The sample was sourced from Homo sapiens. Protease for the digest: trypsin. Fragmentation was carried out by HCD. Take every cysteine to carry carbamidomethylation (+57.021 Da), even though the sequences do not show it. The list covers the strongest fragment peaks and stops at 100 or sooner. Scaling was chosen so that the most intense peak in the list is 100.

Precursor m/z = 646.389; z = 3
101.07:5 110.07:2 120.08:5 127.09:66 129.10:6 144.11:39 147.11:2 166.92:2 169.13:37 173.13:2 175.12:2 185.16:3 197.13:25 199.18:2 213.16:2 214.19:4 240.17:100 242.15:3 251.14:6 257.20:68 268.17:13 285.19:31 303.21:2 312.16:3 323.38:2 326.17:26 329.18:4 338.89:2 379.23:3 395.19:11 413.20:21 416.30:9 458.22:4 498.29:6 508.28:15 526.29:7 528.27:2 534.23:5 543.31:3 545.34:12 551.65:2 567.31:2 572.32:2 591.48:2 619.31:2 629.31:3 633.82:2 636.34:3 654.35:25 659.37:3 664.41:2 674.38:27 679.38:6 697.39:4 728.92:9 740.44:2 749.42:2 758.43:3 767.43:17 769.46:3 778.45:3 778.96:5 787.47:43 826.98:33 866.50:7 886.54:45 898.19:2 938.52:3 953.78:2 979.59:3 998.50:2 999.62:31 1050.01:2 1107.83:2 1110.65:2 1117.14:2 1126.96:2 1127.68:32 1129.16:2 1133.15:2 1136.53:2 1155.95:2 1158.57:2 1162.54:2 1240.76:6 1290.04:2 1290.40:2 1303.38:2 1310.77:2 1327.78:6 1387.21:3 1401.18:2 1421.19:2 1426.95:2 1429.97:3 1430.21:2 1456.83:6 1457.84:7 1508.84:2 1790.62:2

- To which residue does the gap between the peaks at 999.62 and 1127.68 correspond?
  Measured gap 128.06 versus residue mass 128.06: a match to glutamine (Q).

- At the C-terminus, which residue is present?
  Residue: lysine (K).

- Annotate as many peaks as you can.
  [(101.07, "Q immonium"), (129.10, "y1-H2O"), (144.11, "a1"), (147.11, "y1"), (169.13, "internal-PV-CO"), (185.16, "internal-IV-CO"), (197.13, "internal-PV"), (213.16, "internal-IV"), (242.15, "internal-IQ"), (257.20, "a2"), (268.17, "b2-NH3"), (285.19, "b2"), (303.21, "y2"), (326.17, "internal-PVE"), (329.18, "y5-NH3 2+"), (413.20, "internal-PVES"), (416.30, "y3"), (458.22, "internal-ESIQ"), (526.29, "internal-PVESI"), (545.34, "y4"), (654.35, "internal-PVESIQ"), (664.41, "y11 2+"), (674.38, "y5"), (679.38, "b6-H2O"), (697.39, "b6"), (728.92, "y12 2+"), (769.46, "y6-H2O"), (778.45, "y13 2+"), (778.96, "y13 2+ iso1"), (787.47, "y6"), (826.98, "y14 2+"), (886.54, "y7"), (938.52, "b8"), (999.62, "y8"), (1110.65, "y9-NH3"), (1127.68, "y9"), (1240.76, "y10"), (1310.77, "y11-NH3"), (1327.78, "y11"), (1456.83, "y12"), (1457.84, "y12 iso1")]

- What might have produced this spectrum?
  (carb)-KLPVESIQIVLEELRK - 95%

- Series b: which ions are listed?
  b2, b6 and b8.

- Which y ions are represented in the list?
  y1, y2, y3, y4, y5, y6, y7, y8, y9, y10, y11, y12, y13 and y14.